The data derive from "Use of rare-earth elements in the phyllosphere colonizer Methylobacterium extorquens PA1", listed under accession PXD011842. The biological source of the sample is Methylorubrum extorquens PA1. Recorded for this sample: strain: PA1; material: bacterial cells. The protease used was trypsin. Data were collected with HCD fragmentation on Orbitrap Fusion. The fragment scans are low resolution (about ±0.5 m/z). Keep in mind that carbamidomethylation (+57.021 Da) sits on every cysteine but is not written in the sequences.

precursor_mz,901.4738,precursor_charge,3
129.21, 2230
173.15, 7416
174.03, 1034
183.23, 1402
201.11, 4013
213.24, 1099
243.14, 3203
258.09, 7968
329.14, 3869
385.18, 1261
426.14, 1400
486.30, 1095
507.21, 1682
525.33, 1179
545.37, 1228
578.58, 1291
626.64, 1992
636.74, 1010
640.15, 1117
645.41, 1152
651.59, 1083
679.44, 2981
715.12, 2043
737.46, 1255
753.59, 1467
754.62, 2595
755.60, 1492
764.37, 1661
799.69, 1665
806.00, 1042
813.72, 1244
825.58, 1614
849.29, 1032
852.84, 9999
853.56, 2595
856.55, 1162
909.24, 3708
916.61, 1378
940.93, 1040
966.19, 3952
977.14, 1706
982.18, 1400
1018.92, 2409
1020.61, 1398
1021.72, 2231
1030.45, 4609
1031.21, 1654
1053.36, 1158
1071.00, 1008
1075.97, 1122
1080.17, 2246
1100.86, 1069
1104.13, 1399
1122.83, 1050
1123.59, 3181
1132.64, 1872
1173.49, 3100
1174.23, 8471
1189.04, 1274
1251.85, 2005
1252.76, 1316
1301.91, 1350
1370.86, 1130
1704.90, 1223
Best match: SLGVTSVELLPVHSFVQDDYLQQK
Posterior probability: 0.90
Not ruled out: n/a
Elemental formula: C122H192N30O39 | Calculated monoisotopic mass: 2701.3963 Da | Precursor mass error: +1.2 ppm | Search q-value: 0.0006 | Organism: Methylorubrum extorquens | Measured neutral mass: 2701.400 Da
Ions assigned:
a2	173.15
b2-H2O	183.23
b2	201.11
b3	258.09
a4	329.14
y3-H2O	385.18
b6	545.37
y5	679.44
y12^2+	754.62
y14^2+	852.84
y7 or y15^2+	909.24
y17^2+	1030.45
y20^2+	1173.49
y22^2+	1251.85
y11	1370.86